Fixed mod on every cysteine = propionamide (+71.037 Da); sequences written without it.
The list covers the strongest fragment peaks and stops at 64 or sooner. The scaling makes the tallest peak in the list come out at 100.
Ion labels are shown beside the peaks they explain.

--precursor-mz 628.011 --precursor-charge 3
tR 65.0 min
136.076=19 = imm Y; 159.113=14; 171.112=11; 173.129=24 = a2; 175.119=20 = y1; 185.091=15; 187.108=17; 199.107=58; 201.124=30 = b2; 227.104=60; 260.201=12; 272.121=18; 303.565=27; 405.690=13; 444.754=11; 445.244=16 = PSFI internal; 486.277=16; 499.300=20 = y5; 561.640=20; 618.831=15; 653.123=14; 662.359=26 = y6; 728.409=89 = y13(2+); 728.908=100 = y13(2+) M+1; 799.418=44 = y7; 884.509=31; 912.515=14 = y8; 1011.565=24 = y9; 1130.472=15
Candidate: LSPEPSFIVLHYAGPVR
Reliability: 99%
Modifications: none; Formula: C89H136N22O23; Matched intensity: 54%; Backbone bonds with an ion: 8 of 16; Measured neutral mass: 1881.011 Da; Order not fixed by the main ion series: L1-S2, P3-E4, P5-I8, A13-V16

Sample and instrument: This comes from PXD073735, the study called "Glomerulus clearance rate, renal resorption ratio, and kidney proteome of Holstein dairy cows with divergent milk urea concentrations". The sample analysed here came from Bos taurus. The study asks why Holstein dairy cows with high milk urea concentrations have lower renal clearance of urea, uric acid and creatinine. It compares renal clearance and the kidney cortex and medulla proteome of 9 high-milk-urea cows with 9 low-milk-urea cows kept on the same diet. Recorded for this sample: strain: German Holstein; material: kidney cortex and medulla; medium: total mixed ration, 15% crude protein. Digestion protease: trypsin. Mass spectrometer: Q Exactive HF.